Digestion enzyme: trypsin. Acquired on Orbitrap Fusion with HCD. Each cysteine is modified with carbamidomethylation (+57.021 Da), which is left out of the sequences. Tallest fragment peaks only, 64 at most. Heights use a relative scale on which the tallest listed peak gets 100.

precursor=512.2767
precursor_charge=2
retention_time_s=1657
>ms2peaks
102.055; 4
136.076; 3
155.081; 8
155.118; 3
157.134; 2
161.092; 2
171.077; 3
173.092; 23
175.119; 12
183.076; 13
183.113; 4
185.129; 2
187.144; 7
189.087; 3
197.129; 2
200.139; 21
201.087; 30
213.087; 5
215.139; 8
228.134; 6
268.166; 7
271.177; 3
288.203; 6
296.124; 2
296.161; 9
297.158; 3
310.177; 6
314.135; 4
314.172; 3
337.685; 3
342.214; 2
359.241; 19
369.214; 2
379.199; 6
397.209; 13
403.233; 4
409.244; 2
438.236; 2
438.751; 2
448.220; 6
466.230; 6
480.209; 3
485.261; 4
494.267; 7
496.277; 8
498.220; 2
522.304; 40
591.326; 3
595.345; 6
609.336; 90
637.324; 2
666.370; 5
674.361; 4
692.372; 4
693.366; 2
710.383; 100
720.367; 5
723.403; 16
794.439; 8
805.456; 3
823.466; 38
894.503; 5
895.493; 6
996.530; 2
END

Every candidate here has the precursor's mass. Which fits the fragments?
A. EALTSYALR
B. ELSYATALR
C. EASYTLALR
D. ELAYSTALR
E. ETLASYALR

A
Ion matches (b and y): 10 for A, 4 for B, 6 for C, 6 for D and 6 for E.

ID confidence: firm, 99%
Identified fragments:
102.055: a1
136.076: Imm-Y
157.134: internal-AL-CO
161.092: internal-TS-CO
171.077: internal-TS-H2O
173.092: a2
175.119: y1
183.076: b2-H2O
185.129: internal-AL
187.144: internal-LT-CO
189.087: internal-TS
197.129: internal-LT-H2O
201.087: b2
215.139: internal-LT
271.177: y2-NH3
288.203: y2
296.161: b3-H2O
314.172: b3
342.214: y3-NH3
359.241: y3
397.209: b4-H2O
403.233: y7-H2O^2
438.751: y8-H2O^2
522.304: y4
591.326: y5-H2O
609.336: y5
692.372: y6-H2O
710.383: y6
805.456: y7-H2O
823.466: y7
894.503: y8